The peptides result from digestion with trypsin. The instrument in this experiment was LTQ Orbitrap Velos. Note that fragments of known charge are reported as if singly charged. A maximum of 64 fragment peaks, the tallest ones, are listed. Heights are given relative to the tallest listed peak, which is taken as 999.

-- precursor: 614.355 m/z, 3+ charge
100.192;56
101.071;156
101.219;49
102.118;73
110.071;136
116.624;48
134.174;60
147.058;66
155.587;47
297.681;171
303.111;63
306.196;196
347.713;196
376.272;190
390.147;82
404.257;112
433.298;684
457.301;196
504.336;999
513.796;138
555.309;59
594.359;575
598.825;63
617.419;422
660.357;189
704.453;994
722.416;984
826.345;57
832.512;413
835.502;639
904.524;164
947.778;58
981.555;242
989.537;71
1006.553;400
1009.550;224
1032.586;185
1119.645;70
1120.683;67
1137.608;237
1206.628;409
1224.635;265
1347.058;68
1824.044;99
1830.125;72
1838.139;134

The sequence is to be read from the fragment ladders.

The precursor has m/z 614.355 and charge 3+, which gives a neutral mass of 1840.043 Da.

For the y series, read from the C-terminus and start from water plus a proton (19.018):
y1 376.272: +357.254 = K(+229.16)
y2 433.298: +57.026 = G
y3 504.336: +71.038 = A
y4 617.419: +113.083 = L/I
y5 704.453: +87.034 = S
y6 832.512: +128.059 = Q
y7 1006.553: +174.041 = C(+71.04)
y8 1119.645: +113.092 = L/I
End of the y ladder to MH+: 721.41 = a gap that this step does not resolve

Series: b; read from: N-terminus; start: a proton (1.007):
b? 457.301: +456.294 = perhaps A + R, or L/I + N, or Q + V, after taking off the terminal +229.16 (order unknown)
b? 594.359: +137.058 = H
b? 722.416: +128.057 = Q
b? 835.502: +113.086 = L/I
b? 1009.550: +174.048 = C(+71.04)
b? 1137.608: +128.058 = Q
b? 1224.635: +87.027 = S

Putting the steps together: [gap 456.294]HQLC[Propionamide]QSLAGK[TMT6plex]. This is not a full sequence. Leu and Ile weigh the same, so both are written L.

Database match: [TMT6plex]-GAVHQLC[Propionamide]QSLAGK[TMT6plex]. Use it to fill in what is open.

[TMT6plex]-GAV accounts for the 456.294 gap (calc. 456.290).
Its calculated mass is 1840.039 Da, and the precursor gives 1840.043.

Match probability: 0.99
Peak annotations: Q immonium 101.071; H immonium 110.071; b4++ 297.681; internal-C[Propionamide]Q 303.111; y1 376.272; internal-C[Propionamide]QS 390.147; y2 433.298; b3 457.301; y3 504.336; b4 594.359; y4 617.419; b10-H2O++ 660.357; y5 704.453; b5 722.416; y6 832.512; b6 835.502; a7 981.555; y7-NH3 989.537; y7 1006.553; b7 1009.550; y8 1119.645; b8 1137.608; b9-H2O 1206.628; b9 1224.635